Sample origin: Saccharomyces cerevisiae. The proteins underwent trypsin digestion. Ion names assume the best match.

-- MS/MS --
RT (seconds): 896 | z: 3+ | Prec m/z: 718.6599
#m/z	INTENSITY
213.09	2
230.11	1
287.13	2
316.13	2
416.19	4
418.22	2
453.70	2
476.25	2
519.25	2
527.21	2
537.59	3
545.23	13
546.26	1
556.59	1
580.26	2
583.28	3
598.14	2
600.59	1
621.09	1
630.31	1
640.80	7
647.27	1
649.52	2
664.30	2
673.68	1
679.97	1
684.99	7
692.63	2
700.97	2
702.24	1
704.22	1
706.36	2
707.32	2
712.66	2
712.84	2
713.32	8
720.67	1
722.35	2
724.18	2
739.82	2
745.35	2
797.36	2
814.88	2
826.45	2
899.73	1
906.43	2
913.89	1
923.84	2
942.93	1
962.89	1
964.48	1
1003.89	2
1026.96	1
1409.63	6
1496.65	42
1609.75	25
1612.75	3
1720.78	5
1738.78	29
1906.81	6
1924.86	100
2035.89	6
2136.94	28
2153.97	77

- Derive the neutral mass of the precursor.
  2152.958 Da, obtained as 3 × (m/z − 1.00728).

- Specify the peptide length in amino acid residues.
  17 residues in total.

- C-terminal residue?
  Arginine [R].

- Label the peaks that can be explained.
  418.22 (y6^2); 519.25 (y8^2); 583.28 (y9^2); 640.80 (y10^2); 1409.63 (y11); 1496.65 (y12); 1609.75 (y13); 1738.78 (y14); 580.26 (y14^3); 1924.86 (y15); 1026.96 (y16^2); 684.99 (y16^3); 230.11 (b2); 416.19 (b3); 545.23 (b4); 745.35 (b6); 739.82 (y12-18^2); 1720.78 (y14-18); 2035.89 (y16-17); 213.09 (b2-17); 712.66 (precursor-18^3); 2153.97 (precursor); 316.13 (internal-WE)

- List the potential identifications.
  TQWELSEDQSDREEFVR, probability 99%